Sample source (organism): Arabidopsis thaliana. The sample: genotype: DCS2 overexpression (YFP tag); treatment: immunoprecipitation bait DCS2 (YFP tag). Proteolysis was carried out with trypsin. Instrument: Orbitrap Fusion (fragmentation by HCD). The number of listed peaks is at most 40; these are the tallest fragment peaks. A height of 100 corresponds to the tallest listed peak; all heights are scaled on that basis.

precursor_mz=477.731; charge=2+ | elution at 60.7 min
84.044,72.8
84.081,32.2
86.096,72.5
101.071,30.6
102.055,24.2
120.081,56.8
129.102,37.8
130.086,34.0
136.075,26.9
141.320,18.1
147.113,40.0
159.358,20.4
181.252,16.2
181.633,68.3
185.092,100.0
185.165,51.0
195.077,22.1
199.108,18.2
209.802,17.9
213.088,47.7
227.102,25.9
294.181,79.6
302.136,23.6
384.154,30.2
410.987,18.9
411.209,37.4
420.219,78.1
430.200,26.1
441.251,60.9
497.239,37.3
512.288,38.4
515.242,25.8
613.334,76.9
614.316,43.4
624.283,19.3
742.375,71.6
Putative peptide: DPETAFFK [99%]
Modified residues: none
Calculated mass: 953.4494 Da
Share of listed intensity explained: 65%
Neutral mass: 953.447 Da
Stretches of unproven order: none
Ions assigned: 84.044 = Imm-E-H2O; 84.081 = Imm-K-NH3; 102.055 = Imm-E; 120.081 = Imm-F; 129.102 = y(1)-H2O; 130.086 = y(1)-NH3; 147.113 = y(1); 185.092 = a(2); 195.077 = b(2)-H2O; 199.108 = int PE-CO; 213.088 = b(2); 227.102 = int PE; 294.181 = y(2); 302.136 = int ETA; 411.209 = y(7)-H2O^2; 420.219 = y(7)^2; 441.251 = y(3); 512.288 = y(4); 613.334 = y(5); 742.375 = y(6)